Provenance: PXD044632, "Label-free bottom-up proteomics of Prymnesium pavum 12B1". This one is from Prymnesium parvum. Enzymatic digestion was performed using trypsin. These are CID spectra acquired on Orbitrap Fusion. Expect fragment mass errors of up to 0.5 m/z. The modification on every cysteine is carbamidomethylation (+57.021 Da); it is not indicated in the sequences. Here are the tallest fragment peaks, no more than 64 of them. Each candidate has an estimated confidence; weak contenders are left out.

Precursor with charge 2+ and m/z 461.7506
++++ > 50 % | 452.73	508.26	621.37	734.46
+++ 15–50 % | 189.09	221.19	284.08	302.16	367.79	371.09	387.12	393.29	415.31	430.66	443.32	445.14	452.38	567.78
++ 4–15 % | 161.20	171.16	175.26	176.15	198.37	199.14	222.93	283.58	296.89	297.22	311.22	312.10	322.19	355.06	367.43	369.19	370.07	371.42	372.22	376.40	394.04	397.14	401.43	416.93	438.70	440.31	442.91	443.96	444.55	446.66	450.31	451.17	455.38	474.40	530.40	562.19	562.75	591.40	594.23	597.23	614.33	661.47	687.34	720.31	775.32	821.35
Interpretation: TSLLDAFR [0.99]
Elemental formula: C41H67N11O13 | Mass error: -5.8 ppm | Matched intensity: 52% | Backbone bonds with an ion: 7 of 7 | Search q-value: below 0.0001 | From protein: Translation initiation factor IF-2, mitochondrial (AB1Y20_019663, A0AB34JRR8) | Organism: Prymnesium parvum | Observed mass: 921.487 Da | Order not fixed by the main ion series: none
Peak labels: 734.46 [y6], 452.73 [precursor-H2O²⁺], 508.26 [y4], 621.37 [y5], 415.31 [b4], 189.09 [b2], 393.29 [y3], 302.16 [b3], 367.79 [y6²⁺], 322.19 [y2], 530.40 [b5], 161.20 [a2], 821.35 [y7], 175.26 [y1], 171.16 [b2-H2O], 311.22 [y5²⁺]